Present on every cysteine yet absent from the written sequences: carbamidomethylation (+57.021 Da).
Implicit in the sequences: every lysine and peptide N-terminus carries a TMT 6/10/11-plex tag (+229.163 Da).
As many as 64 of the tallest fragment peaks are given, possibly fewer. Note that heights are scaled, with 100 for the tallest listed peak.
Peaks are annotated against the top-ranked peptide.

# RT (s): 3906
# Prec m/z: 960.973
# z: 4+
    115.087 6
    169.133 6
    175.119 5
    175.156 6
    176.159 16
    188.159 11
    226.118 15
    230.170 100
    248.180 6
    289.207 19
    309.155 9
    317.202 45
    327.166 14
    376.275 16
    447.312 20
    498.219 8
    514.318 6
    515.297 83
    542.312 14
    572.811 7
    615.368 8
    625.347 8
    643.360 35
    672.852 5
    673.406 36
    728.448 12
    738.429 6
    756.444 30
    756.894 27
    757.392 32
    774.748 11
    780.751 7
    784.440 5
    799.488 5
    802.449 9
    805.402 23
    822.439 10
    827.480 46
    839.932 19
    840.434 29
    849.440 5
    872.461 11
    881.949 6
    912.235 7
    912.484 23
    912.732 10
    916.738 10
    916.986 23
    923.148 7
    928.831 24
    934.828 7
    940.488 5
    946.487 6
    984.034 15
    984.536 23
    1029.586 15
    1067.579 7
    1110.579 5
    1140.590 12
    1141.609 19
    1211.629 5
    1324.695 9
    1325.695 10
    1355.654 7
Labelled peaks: 376.275 -> y1, 447.312 -> y2, 673.406 -> y4, 802.449 -> y5, 1029.586 -> y7, 515.297 -> y7^2, 572.811 -> y8^2, 672.852 -> y10^2, 756.894 -> y12^2, 317.202 -> b1, 542.312 -> b3, 643.360 -> b4, 756.444 -> b5, 827.480 -> b6, 1324.695 -> b11, 784.440 -> y5-18, 839.932 -> y14-98^2, 625.347 -> b4-18, 738.429 -> b5-18, 984.034 -> b15-98^2, 289.207 -> a1, 514.318 -> a3, 615.368 -> a4, 728.448 -> a5, 799.488 -> a6, 226.118 -> internal PQ, 309.155 -> internal PQT-18, 327.166 -> internal PQT, 498.219 -> internal PVGED, 230.170 -> intact tag, 757.392 -> y12^2 13C, 840.434 -> y14-98^2 13C, 984.536 -> b15-98^2 13C, 1325.695 -> b11 13C
Plausible peptides: {"SPQTLAPVGEDAMKT(+79.97)PS(+79.97)PAAEDAREPEAK": "high"}
Elemental formula: C150[13C]12H267N38[15N]3O59P2S; Calculated monoisotopic mass: 3839.8662 Da; Share of listed intensity explained: 71%; Bond coverage: 14 of 28; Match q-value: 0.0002; Source protein: Symplekin (SYMPK, Q92797); Position in protein: 1243-1271

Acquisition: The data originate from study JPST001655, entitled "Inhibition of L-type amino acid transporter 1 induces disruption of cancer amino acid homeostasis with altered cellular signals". The analysed material came from Homo sapiens. Phosphoproteomics of three human biliary tract cancer cell lines treated briefly with the LAT1 inhibitor JPH203 versus untreated controls. Cells were treated for 15 or 30 minutes to find immediate phosphorylation signaling changes. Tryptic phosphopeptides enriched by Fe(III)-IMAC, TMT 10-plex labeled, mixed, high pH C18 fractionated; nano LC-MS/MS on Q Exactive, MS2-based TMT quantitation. Sample details: material: biliary tract cancer cells; strain: KKU-213; time: 30 min; extract: Fe(III)-IMAC phosphopeptide enrichment. Enzyme: trypsin. The measurements were made on Q Exactive.